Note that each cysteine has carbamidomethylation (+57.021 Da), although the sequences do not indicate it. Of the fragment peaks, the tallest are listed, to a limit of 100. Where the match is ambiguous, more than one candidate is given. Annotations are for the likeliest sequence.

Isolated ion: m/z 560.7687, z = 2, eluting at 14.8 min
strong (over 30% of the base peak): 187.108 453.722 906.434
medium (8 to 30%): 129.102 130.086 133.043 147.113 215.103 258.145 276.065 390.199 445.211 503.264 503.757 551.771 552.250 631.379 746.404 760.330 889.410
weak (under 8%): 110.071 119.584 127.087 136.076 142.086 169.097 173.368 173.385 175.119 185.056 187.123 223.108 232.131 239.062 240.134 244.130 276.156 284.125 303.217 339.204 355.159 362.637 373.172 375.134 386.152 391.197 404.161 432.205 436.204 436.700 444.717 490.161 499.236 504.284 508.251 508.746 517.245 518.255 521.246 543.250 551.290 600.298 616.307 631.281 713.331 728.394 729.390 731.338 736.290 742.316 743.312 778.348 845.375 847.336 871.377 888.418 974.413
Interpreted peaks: {"129.102": "y1-H2O", "130.086": "y1-NH3", "133.043": "imm. C(cam)", "147.113": "y1", "187.108": "a2", "215.103": "b2", "244.130": "internal-DK", "258.145": "y2-H2O", "276.065": "internal-CD", "276.156": "y2", "373.172": "y3-NH3", "375.134": "b3", "390.199": "y3", "404.161": "internal-CDK", "444.717": "y7-H2O^2", "445.211": "y7-NH3^2", "453.722": "y7^2", "490.161": "b4", "517.245": "internal-CDKI", "552.250": "precursor-NH3^2", "631.379": "y5", "713.331": "b6-H2O", "728.394": "y6-H2O", "731.338": "b6", "746.404": "y6", "845.375": "b7", "888.418": "y7-H2O", "889.410": "y7-NH3", "906.434": "y7"}
Putative peptide: DVCDKINEK (confidence 99%)
Mods: only the fixed ones | Chemical formula: C45H77N13O18S | Calculated mass: 1119.5230 Da | Bond coverage: 6 of 8 | Precursor neutral mass: 1119.523 Da | Residues whose order the peaks leave open: D1-V2, K5-I6

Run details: The peptides come from proteins digested with trypsin. Instrument: LTQ Orbitrap Velos, HCD.